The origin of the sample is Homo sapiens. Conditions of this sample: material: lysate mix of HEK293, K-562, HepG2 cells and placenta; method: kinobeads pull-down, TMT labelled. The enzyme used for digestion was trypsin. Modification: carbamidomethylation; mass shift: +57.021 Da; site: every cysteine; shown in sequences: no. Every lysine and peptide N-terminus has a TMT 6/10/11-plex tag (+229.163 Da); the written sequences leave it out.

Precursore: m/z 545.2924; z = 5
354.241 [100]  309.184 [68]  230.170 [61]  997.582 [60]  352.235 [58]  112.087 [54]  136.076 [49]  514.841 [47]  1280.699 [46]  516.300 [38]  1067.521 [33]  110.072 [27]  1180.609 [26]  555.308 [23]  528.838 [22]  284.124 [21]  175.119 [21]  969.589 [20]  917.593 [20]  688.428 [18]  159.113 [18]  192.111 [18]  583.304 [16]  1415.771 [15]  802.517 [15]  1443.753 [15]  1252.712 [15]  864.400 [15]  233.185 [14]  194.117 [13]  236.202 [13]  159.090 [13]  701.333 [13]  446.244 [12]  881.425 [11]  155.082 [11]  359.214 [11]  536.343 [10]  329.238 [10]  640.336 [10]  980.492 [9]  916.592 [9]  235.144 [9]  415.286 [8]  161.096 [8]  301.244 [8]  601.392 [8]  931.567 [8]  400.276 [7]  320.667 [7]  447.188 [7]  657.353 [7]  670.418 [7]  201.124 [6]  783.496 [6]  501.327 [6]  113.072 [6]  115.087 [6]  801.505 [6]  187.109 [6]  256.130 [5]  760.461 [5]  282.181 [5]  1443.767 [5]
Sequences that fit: {"ESHGKPGEYVLSVYSDGQRR": "near certain, 99%"}
PTMs: only the fixed ones
Formula: C113[13C]8H190N32[15N]2O37
Calculated monoisotopic mass: 2721.4240 Da
Intensity explained: 49%
Bonds covered: 13 of 19
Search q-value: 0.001
Order not fixed by the main ion series: P6-E8, Y14-D16, G17-R19
Marked peaks:
- 110.072: imm(H)
- 112.087: imm(R-NH3)
- 136.076: imm(Y)
- 175.119: y1
- 230.170: whole tag
- 284.124: PGE internal
- 320.667: b4^2+
- 359.214: b1
- 446.244: b2
- 447.188: PGEY internal
- 516.300: y4
- 555.308: a3
- 583.304: b3
- 701.333: y6-NH3
- 864.400: y7-NH3
- 881.425: y7
- 969.589: a5
- 980.492: y8
- 997.582: b5
- 1067.521: y9
- 1180.609: y10
- 1252.712: a8
- 1280.699: b8
- 1415.771: a9
- 1443.767: b9